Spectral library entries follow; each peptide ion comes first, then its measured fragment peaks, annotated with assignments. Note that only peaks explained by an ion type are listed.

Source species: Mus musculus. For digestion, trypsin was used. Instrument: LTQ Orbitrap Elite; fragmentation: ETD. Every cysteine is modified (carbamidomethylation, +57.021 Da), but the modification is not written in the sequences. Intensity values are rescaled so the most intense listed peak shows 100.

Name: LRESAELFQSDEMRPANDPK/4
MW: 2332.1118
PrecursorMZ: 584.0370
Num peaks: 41
287.220 63 c2
343.173 25 z3
391.209 35 z7^2
416.263 25 c3
456.727 33 z8^2
503.295 32 c4
521.249 39 z9^2
528.255 13 z5
529.263 26 z5+H
574.334 18 c5
578.763 45 z10^2
622.282 24 z11^2
641.325 10 y6
686.313 17 z12^2
703.373 100 c6
711.859 14 c12^2
781.409 35 z7
782.422 19 z7+H
816.381 73 z14^2
880.906 14 z15^2
903.952 9 c15^2
904.451 12 c15^2 M+1
912.462 8 z8
913.461 19 z8+H
916.430 21 z16^2
959.946 16 z17^2
960.441 26 z17^2 M+1
963.528 12 c8
996.483 25 c17^2
1024.470 42 z18^2
1091.592 24 c9
1102.521 11 c19^2
1103.025 17 c19^2 M+1
1103.524 30 c19^2 M+2
1178.622 42 c10
1293.638 22 c11
1422.684 22 c12
1553.730 19 c13
1554.727 22 c13 M+1
1632.775 31 z14+H
1919.896 9 z17+H
How sure: 99%